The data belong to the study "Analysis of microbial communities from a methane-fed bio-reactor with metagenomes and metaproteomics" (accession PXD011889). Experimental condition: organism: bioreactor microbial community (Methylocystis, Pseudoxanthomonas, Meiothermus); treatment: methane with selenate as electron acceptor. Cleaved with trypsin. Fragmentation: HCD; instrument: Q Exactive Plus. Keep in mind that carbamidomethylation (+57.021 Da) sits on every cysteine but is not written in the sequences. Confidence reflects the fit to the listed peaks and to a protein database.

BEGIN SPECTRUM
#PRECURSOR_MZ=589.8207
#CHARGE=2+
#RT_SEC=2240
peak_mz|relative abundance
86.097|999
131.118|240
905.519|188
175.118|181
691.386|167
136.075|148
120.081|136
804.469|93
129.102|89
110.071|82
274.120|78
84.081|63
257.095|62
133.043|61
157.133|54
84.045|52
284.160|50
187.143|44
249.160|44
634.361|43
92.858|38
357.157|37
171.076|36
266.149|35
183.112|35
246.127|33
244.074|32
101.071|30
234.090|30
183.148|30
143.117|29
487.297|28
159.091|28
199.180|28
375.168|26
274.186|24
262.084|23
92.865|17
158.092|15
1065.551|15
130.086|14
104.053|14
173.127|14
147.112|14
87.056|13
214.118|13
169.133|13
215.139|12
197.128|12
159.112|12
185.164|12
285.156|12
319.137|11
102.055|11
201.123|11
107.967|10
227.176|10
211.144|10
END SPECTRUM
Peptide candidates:
- LCTLGFNVVR (prob. 0.99)
Modifications: only the fixed ones
Monoisotopic mass: 1177.6278 Da
Mass error: -0.8 ppm
Share of listed intensity explained: 63%
Bonds covered: 8 of 9
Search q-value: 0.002
Measured neutral mass: 1177.627 Da
Ion assignments:
ion	m/z
imm L/I	86.097
imm N	87.056
imm F	120.081
imm C(cam)	133.043
y1-NH3	158.092
y1	175.118
internal TL-CO	187.143
internal TL-H2O	197.128
internal NV	214.118
internal TL	215.139
internal CT-CO	234.090
internal CT-H2O	244.074
a2	246.127
internal CT	262.084
b2	274.120
y2	274.186
internal GFN	319.137
b3-H2O	357.157
b3	375.168
y4	487.297
y5	634.361
y6	691.386
y7	804.469
y8	905.519
y9	1065.551